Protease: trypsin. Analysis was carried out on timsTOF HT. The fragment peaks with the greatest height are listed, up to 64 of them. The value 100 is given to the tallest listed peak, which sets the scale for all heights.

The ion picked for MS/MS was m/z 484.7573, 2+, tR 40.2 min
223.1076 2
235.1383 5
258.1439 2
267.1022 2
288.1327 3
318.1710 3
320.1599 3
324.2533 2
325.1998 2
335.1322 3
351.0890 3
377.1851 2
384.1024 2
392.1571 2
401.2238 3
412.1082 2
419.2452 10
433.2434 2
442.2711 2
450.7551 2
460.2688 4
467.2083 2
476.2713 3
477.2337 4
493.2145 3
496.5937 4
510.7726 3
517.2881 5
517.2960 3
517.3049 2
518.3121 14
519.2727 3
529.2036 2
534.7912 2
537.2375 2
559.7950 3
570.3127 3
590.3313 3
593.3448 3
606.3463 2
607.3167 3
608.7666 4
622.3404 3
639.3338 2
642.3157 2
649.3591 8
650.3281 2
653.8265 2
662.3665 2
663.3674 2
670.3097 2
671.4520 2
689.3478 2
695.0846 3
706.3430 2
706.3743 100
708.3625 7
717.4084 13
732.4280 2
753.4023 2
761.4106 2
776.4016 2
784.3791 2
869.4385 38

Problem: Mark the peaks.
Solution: y3 at 419.25; y4 at 518.31; y5 at 649.36; y6 at 706.37; y7 at 869.44; b3 at 320.16; y6-NH3 at 689.35; int(GMVI) at 401.22

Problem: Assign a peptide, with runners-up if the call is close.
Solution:
1. VYGMVIMR (confidence 0.99)

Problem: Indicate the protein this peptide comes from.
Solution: Transcription regulator TrmB N-terminal domain-containing protein (NEF87_000448, A0ABY6HLH3), residues 64 to 71.

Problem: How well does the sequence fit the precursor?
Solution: The calculated m/z comes out at 484.7564, for an error of +1.8 ppm.

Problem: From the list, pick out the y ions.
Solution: y3, y4, y5, y6 and y7.